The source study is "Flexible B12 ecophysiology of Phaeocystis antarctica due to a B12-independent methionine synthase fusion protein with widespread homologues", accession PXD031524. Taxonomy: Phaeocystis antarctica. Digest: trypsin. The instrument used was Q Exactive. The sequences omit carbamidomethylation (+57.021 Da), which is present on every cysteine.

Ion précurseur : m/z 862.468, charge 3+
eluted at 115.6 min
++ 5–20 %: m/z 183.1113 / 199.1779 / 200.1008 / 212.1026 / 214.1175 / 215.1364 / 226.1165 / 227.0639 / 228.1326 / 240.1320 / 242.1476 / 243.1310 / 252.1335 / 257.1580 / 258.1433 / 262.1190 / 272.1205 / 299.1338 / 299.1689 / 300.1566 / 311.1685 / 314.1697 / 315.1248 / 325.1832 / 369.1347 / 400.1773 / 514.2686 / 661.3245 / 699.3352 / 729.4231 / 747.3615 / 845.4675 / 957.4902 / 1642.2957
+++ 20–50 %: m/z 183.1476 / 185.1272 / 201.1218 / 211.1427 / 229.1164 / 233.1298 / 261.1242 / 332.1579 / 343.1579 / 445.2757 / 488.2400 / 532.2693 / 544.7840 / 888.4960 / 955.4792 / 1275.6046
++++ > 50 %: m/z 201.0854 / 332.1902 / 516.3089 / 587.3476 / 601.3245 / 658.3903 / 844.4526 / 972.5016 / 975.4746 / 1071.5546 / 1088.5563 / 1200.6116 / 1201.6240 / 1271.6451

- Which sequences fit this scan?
  M[+15.9949]LASLQSIDLLLAEVQDAAAALGQK
ID confidence: almost certain, 99%
Other candidates: none found

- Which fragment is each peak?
  int(SL-H2O) (183.1113); int(LA) (185.1272); int(AE) (201.0854); int(SL) (201.1218); int(AAA) (214.1175); int(VQ) (228.1326); int(ID) (229.1164); a2 (233.1298); int(LQ) (242.1476); y2-H2O (257.1580); y2-NH3 (258.1433); b2 (261.1242); int(LGQ) (299.1689); int(LAE) (314.1697); int(QDA) (315.1248); b3 (332.1579); y3 (332.1902); int(VQD) (343.1579); y4 (445.2757); b5-H2O (514.2686); y5 (516.3089); b5 (532.2693); y6 (587.3476); y7 (658.3903); y8 (729.4231); b7 (747.3615); y9 (844.4526); y10-NH3 (955.4792); y10 (972.5016); b9 (975.4746); y11 (1071.5546); b10 (1088.5563); y12 (1200.6116); b11 (1201.6240); y13 (1271.6451)